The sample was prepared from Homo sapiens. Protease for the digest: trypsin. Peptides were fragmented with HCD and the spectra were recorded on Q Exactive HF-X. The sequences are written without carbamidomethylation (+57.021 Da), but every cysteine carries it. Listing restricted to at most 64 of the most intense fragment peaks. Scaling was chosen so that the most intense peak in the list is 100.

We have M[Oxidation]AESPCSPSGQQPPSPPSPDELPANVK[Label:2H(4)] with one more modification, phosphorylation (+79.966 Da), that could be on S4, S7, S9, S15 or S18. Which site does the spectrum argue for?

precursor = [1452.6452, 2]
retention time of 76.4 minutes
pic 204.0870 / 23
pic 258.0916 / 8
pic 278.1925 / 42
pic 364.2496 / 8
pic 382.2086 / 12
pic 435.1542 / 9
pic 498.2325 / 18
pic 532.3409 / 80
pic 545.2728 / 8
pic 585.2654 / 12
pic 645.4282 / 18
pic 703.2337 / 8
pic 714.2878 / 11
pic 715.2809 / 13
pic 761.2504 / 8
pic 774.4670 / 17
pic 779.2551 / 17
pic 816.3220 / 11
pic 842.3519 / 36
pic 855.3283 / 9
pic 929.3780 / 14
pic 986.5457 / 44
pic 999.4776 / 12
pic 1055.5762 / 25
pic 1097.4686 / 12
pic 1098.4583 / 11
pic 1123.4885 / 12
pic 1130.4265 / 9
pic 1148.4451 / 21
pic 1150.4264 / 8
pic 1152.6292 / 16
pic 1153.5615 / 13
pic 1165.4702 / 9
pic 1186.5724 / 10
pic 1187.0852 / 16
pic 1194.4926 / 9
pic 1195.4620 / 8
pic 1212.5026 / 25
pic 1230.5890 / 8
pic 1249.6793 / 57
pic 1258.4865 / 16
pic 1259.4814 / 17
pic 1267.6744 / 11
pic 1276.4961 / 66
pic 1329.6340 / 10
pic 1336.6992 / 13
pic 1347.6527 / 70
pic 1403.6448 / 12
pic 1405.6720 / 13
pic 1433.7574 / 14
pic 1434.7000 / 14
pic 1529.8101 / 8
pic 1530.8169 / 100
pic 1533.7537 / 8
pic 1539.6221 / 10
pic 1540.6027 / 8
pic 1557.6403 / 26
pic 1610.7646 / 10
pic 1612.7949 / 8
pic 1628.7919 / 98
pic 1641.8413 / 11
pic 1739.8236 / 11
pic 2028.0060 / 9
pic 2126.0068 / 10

The modification resides on S18; written in full, M[Oxidation]AESPCSPSGQQPPSPPS[Phospho]PDELPANVK[Label:2H(4)]. Take y10 at 1153.5615, y12 at 1347.6527 and b15 at 1557.6403: this evidence fits S18 and not S15. When tested against b12 at 1276.4961, y12 at 1347.6527 and y15 at 1628.7919, the placement at S18 holds and the placement at S9 does not. b12 at 1276.4961, y12 at 1347.6527 and y15 at 1628.7919: consistent with S18, not with S7.

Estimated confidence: 99%
Interpreted peaks: y3 (364.25), y5 (532.34), y6 (645.43), y7 (774.47), y9 (986.55), y10 (1153.56), y12 (1347.65), y13 (1434.70), y15 (1628.79), y20 (2126.01), b4 (435.15), b11 (1148.45), b12 (1276.50), b15 (1557.64), y10-H3PO4 (1055.58), y11-H3PO4 (1152.63), y12-H3PO4 (1249.68), y12-H2O (1329.63), y13-H3PO4 (1336.70), y14-H3PO4 (1433.76), y15-H3PO4 (1530.82), y15-H2O (1610.76), y16-NH3 (1739.82), y20-H3PO4 (2028.01), y23-H3PO4++ (1186.57), b7-H2O (761.25), b11-H2O (1130.43), b12-CH4SO (1212.50), b12-H2O (1258.49), b12-NH3 (1259.48), b15-H2O (1539.62), b15-NH3 (1540.60), parent-H3PO4++ (1403.64), internal-PC (258.09), internal-PANV (382.21), internal-PSGQQ (498.23), internal-PPS[Phospho]PDE (703.23)